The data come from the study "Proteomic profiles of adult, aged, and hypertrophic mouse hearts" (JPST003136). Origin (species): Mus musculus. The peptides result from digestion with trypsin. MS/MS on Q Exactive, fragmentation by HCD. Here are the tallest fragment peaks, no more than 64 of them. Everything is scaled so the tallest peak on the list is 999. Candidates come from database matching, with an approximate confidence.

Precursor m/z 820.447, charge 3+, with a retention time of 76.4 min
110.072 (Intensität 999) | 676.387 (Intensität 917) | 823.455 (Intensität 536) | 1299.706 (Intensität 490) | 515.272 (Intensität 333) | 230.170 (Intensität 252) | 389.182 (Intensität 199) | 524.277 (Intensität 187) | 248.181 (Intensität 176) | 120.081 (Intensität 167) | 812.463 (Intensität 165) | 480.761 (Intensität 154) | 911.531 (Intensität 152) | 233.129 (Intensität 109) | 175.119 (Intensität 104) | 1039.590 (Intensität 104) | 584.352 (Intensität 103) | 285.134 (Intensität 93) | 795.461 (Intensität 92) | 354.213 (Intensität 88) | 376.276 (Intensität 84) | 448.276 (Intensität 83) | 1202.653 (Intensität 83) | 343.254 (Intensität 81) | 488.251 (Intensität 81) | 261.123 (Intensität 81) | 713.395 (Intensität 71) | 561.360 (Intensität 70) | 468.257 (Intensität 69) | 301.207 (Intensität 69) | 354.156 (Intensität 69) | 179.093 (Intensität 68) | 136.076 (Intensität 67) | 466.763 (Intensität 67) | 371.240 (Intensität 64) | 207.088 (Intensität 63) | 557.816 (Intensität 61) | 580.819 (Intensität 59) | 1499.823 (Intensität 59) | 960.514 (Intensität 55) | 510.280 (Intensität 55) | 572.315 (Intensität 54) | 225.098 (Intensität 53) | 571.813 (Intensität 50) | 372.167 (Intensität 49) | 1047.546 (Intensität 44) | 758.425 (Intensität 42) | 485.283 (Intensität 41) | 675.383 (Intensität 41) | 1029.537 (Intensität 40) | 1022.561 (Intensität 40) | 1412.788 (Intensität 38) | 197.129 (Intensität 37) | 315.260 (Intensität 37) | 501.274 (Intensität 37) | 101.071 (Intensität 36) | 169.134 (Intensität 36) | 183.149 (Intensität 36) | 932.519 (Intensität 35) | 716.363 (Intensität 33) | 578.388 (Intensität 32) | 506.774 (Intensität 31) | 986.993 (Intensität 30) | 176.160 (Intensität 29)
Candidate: [+229.1629]-AFLDFHSLPYQVVEVNPVR, 0.99
Mods: a TMT 6/10/11-plex tag on the N-terminus | Calculated monoisotopic mass: 2458.3212 Da | Share of listed intensity explained: 88% | Backbone bonds with an ion: 17 of 18 | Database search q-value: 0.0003 | Source protein: Prostaglandin E synthase 2 (Ptges2, Q8BWM0) | Location: 117-135 | Order not shown by the fragments: P17-V18
Assigned peaks:
m/z 175.119: y1
m/z 371.240: y3
m/z 485.283: y4
m/z 584.352: y5
m/z 713.395: y6
m/z 812.463: y7
m/z 911.531: y8
m/z 1039.590: y9
m/z 1202.653: y10
m/z 1299.706: y11
m/z 1412.788: y12
m/z 1499.823: y13
m/z 301.207: b1
m/z 448.276: b2
m/z 561.360: b3
m/z 676.387: b4
m/z 823.455: b5
m/z 960.514: b6
m/z 480.761: b6^2
m/z 1047.546: b7
m/z 524.277: b7^2
m/z 580.819: b8^2
m/z 354.213: y3-NH3
m/z 468.257: y4-NH3
m/z 1022.561: y9-NH3
m/z 1029.537: b7-H2O
m/z 515.272: b7-H2O^2
m/z 571.813: b8-H2O^2
m/z 795.461: a5
m/z 932.519: a6
m/z 169.134: internal PV-CO
m/z 197.129: internal PV
m/z 207.088: internal HS-H2O
m/z 225.098: internal HS
m/z 233.129: internal PY-CO
m/z 261.123: internal PY
m/z 285.134: internal FH
m/z 354.156: internal FHS-H2O
m/z 372.167: internal FHS
m/z 389.182: internal PYQ
m/z 488.251: internal PYQV
m/z 716.363: internal PYQVVE
m/z 101.071: imm(Q)
m/z 110.072: imm(H)
m/z 120.081: imm(F)
m/z 136.076: imm(Y)
m/z 230.170: intact tag
m/z 572.315: b8-H2O^2 isotope